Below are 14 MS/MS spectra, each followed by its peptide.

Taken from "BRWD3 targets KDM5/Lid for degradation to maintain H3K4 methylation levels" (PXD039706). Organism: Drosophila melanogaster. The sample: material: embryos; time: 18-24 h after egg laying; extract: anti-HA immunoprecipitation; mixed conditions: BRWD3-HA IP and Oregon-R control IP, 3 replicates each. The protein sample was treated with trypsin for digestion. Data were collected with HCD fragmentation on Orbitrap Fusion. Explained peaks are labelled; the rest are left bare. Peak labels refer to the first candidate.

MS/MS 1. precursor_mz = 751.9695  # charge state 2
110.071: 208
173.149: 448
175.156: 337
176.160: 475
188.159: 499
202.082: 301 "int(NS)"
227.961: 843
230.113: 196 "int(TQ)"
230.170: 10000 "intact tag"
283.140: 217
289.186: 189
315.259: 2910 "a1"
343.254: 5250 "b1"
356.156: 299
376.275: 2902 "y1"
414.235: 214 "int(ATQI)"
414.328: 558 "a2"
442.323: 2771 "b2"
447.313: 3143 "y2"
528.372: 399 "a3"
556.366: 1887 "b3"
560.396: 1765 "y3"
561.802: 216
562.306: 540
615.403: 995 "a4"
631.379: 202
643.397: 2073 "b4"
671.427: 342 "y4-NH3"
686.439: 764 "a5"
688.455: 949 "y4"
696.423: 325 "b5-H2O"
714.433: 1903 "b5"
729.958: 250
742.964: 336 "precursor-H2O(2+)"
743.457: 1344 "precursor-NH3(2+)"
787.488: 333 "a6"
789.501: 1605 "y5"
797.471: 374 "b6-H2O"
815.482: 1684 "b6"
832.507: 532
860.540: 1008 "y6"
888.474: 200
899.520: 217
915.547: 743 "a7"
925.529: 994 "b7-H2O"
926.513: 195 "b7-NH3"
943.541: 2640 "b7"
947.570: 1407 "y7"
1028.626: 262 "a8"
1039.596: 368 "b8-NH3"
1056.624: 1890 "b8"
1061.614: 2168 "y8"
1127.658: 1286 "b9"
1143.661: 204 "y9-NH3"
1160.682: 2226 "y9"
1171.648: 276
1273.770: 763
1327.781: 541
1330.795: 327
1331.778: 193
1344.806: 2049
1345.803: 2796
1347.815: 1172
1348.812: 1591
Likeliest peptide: (+229.16)-LVNSATQIAK(+229.16) (secure, 99%)
Mods: a TMT 6/10/11-plex tag on the N-terminus and a TMT 6/10/11-plex tag on K10; Monoisotopic mass: 1501.9234 Da; Measured neutral mass: 1501.924 Da

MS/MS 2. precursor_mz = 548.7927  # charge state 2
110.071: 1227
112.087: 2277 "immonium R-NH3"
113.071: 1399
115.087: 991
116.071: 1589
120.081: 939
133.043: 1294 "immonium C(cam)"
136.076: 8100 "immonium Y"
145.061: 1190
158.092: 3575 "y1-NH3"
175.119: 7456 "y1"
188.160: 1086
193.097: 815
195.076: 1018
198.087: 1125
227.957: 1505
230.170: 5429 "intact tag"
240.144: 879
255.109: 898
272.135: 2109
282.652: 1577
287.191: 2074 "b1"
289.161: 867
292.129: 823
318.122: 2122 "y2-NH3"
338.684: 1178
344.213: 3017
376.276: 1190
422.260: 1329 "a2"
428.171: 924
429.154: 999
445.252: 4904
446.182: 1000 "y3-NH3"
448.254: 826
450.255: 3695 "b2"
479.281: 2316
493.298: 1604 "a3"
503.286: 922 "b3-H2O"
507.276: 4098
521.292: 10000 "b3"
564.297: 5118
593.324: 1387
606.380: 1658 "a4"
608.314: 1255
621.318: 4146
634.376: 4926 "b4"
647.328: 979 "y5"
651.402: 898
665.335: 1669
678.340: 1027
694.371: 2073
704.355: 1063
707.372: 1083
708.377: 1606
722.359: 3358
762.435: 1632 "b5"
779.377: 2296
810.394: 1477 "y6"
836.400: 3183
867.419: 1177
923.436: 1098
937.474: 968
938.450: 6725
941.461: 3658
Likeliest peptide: (+229.16)-GYAIQC(+57.02)R (secure, 99%)
Mods: a TMT 6/10/11-plex tag on the N-terminus and carbamidomethylation on C6; Monoisotopic mass: 1095.5698 Da; Measured neutral mass: 1095.571 Da

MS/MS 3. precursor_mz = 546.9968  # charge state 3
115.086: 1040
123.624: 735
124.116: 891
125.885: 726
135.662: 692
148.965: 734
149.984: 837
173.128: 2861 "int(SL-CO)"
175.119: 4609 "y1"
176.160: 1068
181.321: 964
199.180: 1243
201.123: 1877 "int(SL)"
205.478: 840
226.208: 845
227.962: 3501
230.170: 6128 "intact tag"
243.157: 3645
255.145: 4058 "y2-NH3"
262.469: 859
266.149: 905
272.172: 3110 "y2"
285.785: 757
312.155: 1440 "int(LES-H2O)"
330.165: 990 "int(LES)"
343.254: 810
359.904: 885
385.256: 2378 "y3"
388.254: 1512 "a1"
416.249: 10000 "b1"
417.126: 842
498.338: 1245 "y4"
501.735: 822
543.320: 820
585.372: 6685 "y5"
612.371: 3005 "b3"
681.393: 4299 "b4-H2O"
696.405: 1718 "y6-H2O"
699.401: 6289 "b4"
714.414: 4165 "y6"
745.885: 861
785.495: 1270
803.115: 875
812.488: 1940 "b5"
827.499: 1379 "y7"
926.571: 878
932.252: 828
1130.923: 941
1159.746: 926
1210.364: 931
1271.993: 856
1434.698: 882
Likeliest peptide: (+229.16)-WPVSLLESILPR (secure, 99%)
Mods: a TMT 6/10/11-plex tag on the N-terminus; Monoisotopic mass: 1637.9708 Da; Measured neutral mass: 1637.969 Da

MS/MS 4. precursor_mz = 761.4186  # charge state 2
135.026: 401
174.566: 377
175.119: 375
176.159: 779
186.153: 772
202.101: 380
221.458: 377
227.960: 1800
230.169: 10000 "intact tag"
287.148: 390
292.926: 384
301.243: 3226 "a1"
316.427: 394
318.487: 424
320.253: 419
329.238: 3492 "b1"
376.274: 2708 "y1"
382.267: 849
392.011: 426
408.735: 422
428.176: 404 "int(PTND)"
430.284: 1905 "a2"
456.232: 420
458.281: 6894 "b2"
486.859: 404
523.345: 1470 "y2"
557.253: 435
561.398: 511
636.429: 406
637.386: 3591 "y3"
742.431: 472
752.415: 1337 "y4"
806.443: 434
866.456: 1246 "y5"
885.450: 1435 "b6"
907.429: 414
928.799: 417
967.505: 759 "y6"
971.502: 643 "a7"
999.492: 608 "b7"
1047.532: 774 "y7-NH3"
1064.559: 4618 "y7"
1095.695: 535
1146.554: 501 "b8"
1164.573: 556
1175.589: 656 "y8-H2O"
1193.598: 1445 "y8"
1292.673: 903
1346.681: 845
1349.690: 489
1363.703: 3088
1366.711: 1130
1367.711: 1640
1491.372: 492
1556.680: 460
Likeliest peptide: (+229.16)-VEPTNDNFK(+229.16) (secure, 99%)
Mods: a TMT 6/10/11-plex tag on the N-terminus and a TMT 6/10/11-plex tag on K9; Monoisotopic mass: 1520.8241 Da; Measured neutral mass: 1520.823 Da

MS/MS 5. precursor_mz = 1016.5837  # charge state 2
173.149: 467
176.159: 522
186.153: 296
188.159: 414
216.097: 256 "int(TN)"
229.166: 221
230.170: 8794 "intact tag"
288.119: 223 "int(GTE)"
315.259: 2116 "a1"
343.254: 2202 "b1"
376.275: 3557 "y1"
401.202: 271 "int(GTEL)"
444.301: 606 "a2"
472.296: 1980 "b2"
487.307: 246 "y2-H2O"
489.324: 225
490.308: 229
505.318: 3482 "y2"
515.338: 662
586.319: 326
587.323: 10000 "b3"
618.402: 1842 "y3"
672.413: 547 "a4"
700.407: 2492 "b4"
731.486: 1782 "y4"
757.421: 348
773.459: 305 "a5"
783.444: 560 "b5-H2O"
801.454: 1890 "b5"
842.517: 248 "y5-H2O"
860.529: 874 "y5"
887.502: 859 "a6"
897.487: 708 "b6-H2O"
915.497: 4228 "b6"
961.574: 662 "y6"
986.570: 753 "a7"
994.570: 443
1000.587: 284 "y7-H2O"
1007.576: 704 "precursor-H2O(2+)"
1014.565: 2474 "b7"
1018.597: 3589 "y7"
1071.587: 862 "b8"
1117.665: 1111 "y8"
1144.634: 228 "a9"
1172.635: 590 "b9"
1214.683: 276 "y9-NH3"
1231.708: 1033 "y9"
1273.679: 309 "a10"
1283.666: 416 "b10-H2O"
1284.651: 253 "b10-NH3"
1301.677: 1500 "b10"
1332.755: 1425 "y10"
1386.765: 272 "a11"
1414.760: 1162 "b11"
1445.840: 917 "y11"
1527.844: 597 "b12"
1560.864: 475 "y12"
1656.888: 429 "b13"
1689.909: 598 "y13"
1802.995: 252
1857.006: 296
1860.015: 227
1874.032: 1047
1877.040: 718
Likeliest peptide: (+229.16)-IEDITNVGTELIEK(+229.16) (secure, 99%)
Mods: a TMT 6/10/11-plex tag on the N-terminus and a TMT 6/10/11-plex tag on K14; Monoisotopic mass: 2031.1505 Da; Measured neutral mass: 2031.153 Da

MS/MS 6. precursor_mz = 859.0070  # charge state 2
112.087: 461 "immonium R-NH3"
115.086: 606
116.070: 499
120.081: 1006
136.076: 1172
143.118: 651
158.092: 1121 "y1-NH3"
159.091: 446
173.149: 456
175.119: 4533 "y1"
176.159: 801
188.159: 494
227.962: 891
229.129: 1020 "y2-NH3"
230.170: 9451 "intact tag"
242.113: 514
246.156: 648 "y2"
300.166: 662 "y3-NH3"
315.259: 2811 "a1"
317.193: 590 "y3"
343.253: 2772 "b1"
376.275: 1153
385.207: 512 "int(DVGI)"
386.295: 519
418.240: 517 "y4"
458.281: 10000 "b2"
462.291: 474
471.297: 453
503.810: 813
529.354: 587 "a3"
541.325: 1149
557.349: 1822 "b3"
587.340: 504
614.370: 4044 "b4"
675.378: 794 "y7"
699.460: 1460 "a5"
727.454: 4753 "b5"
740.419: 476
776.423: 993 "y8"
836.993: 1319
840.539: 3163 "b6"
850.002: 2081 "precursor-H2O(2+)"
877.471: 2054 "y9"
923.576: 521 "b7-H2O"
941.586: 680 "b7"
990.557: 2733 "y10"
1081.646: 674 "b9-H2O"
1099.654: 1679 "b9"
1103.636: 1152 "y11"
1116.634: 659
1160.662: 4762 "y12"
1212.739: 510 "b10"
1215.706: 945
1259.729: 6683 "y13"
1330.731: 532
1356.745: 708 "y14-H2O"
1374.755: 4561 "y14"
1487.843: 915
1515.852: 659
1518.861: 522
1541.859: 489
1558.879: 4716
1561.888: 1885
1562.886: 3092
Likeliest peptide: (+229.16)-IDVGILTTGLSTAAR (secure, 99%)
Mods: a TMT 6/10/11-plex tag on the N-terminus; Monoisotopic mass: 1715.9984 Da; Measured neutral mass: 1715.999 Da

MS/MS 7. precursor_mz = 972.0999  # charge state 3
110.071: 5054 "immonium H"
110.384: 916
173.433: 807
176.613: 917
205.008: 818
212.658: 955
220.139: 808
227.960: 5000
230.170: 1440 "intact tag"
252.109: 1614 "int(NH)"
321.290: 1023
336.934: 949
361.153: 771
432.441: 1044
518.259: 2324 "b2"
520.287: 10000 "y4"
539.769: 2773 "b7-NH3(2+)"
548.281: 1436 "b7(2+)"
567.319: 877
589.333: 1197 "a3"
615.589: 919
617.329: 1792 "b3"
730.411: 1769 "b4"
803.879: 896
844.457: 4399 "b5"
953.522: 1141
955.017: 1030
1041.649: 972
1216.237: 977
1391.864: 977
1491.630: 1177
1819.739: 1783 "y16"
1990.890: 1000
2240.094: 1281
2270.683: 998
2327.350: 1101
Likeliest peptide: (+229.16)-C(+57.02)QVINHNPSC(+57.02)SC(+57.02)NTGYTGDPFTR (probable, 90%)
Mods: a TMT 6/10/11-plex tag on the N-terminus, carbamidomethylation on C1, carbamidomethylation on C10 and carbamidomethylation on C12; Monoisotopic mass: 2913.2795 Da; Measured neutral mass: 2913.278 Da

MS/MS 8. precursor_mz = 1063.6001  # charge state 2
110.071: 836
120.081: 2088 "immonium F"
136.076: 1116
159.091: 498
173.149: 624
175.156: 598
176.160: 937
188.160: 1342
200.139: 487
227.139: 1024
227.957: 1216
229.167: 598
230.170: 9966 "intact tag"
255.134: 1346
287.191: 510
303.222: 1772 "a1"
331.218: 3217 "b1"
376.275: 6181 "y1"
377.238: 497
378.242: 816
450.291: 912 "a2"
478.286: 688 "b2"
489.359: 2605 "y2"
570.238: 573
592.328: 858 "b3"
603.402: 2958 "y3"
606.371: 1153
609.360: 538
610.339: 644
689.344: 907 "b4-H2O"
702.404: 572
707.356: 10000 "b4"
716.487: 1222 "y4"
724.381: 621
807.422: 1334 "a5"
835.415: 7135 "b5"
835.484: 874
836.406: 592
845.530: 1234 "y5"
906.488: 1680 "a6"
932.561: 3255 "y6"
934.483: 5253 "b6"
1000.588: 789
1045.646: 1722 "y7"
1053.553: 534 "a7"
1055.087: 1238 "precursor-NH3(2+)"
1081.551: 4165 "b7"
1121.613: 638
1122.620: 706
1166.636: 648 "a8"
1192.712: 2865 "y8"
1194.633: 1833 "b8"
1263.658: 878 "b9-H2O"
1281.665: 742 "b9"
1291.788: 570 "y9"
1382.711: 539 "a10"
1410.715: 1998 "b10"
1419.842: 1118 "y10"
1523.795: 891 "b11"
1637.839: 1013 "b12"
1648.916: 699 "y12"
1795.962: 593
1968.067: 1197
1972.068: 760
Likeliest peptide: (+229.16)-TFNDQVFLSELNLK(+229.16) (secure, 99%)
Mods: a TMT 6/10/11-plex tag on the N-terminus and a TMT 6/10/11-plex tag on K14; Monoisotopic mass: 2125.1825 Da; Measured neutral mass: 2125.186 Da

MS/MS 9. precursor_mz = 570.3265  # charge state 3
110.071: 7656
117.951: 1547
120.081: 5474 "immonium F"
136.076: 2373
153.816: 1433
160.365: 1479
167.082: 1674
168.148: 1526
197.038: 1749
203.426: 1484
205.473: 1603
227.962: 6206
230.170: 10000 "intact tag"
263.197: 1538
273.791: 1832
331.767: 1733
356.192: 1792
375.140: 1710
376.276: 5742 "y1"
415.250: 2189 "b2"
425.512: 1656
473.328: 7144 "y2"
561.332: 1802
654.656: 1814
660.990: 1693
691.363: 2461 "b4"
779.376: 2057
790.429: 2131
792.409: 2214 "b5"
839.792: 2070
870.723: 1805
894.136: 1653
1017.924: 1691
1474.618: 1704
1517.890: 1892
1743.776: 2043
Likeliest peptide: (+229.16)-ANFETPSIFPK(+229.16) (secure, 99%)
Mods: a TMT 6/10/11-plex tag on the N-terminus and a TMT 6/10/11-plex tag on K11; Monoisotopic mass: 1707.9602 Da; Measured neutral mass: 1707.958 Da

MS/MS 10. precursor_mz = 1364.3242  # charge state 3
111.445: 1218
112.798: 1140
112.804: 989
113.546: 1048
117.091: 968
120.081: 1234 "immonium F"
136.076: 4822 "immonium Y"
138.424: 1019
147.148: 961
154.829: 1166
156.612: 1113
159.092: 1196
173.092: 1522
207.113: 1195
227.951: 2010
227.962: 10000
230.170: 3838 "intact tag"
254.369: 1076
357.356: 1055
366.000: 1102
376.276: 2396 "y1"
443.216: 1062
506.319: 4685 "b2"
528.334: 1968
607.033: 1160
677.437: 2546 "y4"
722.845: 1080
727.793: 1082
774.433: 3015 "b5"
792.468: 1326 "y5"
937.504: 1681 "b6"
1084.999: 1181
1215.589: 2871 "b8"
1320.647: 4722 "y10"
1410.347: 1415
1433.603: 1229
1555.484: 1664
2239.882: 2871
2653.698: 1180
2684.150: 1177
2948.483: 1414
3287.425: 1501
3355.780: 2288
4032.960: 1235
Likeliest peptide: (+229.16)-YIPGNYYDYSFDSILTIGASSDVPNDSDDTSLK(+229.16) (probable, 90%)
Mods: a TMT 6/10/11-plex tag on the N-terminus and a TMT 6/10/11-plex tag on K33; Monoisotopic mass: 4089.9625 Da; Measured neutral mass: 4089.951 Da

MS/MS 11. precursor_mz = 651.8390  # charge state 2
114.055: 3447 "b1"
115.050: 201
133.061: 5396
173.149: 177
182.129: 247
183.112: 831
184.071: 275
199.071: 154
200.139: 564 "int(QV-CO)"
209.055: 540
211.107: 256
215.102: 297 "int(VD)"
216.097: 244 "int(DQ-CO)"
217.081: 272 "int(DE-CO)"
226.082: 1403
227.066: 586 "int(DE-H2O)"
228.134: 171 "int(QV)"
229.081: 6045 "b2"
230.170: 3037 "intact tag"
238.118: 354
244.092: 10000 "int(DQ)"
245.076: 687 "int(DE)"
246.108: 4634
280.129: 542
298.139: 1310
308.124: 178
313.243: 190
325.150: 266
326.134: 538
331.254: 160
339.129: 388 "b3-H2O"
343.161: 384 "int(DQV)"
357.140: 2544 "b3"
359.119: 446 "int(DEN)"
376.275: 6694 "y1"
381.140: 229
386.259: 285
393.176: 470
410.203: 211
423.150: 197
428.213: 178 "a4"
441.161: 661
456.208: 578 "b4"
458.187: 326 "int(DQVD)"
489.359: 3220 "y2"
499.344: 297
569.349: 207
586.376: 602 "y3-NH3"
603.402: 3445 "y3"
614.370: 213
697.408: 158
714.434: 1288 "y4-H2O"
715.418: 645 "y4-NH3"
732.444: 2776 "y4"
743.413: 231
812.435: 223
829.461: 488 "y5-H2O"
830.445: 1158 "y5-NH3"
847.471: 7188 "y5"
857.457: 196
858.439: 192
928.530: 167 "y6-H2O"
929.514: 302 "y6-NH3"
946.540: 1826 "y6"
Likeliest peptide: (+42.01)-ADQVDENLK(+229.16) (secure, 99%)
Mods: acetylation on the N-terminus and a TMT 6/10/11-plex tag on K9; Monoisotopic mass: 1301.6666 Da; Measured neutral mass: 1301.663 Da

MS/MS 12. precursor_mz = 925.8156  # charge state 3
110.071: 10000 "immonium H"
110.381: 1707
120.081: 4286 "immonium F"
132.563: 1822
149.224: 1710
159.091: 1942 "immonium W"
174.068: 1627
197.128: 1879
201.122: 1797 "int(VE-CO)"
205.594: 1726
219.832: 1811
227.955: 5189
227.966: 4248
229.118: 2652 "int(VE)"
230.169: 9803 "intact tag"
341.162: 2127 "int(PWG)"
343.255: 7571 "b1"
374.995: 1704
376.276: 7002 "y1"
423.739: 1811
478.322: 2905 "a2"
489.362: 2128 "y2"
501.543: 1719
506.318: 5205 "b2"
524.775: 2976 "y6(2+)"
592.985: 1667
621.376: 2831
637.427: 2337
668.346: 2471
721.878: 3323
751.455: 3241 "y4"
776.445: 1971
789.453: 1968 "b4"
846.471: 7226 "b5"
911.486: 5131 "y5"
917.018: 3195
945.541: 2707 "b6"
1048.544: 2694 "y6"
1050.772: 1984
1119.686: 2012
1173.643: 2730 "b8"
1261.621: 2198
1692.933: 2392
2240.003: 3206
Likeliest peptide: (+229.16)-LYPWGVVEVENPDHC(+57.02)DFIK(+229.16) (secure, 99%)
Mods: a TMT 6/10/11-plex tag on the N-terminus, carbamidomethylation on C15 and a TMT 6/10/11-plex tag on K19; Monoisotopic mass: 2774.4144 Da; Measured neutral mass: 2774.425 Da

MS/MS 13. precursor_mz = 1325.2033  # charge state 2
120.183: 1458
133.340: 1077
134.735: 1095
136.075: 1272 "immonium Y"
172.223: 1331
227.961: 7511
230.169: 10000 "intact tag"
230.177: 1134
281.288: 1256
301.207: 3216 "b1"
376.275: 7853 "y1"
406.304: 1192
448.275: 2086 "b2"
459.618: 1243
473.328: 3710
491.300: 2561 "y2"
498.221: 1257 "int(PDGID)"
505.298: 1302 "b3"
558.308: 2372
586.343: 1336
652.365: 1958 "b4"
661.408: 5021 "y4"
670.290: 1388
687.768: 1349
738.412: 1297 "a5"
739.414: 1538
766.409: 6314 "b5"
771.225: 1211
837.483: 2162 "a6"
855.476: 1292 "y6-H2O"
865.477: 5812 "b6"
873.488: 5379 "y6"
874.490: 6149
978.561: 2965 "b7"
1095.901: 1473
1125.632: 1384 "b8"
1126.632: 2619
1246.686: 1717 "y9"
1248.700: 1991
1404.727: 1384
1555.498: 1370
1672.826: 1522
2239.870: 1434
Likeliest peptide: (+229.16)-AFGFNVIFYDPYLPDGIDK(+229.16) (secure, 99%)
Mods: a TMT 6/10/11-plex tag on the N-terminus and a TMT 6/10/11-plex tag on K19; Monoisotopic mass: 2648.3932 Da; Measured neutral mass: 2648.392 Da

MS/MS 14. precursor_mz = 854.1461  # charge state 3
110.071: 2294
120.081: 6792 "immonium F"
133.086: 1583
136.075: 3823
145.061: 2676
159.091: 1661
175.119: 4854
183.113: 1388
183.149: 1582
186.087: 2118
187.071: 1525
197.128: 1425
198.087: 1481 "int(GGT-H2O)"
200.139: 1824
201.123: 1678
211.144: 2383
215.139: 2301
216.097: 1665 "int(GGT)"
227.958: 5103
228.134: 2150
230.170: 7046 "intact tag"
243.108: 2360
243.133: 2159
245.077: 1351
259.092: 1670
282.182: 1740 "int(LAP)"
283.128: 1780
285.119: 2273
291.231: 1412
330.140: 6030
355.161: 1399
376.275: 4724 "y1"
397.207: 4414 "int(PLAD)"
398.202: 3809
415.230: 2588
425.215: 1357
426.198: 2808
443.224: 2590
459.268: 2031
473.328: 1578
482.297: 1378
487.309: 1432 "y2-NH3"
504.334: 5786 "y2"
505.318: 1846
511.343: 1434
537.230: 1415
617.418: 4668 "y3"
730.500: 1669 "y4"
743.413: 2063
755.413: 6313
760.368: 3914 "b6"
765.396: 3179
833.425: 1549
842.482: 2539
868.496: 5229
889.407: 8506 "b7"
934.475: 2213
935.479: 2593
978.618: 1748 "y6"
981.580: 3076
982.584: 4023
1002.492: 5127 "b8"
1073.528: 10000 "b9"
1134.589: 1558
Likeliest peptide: (+229.16)-ADGGTEELAPLADLTFLLQK(+229.16) (probable, 90%)
Mods: a TMT 6/10/11-plex tag on the N-terminus and a TMT 6/10/11-plex tag on K20; Monoisotopic mass: 2559.4202 Da; Measured neutral mass: 2559.416 Da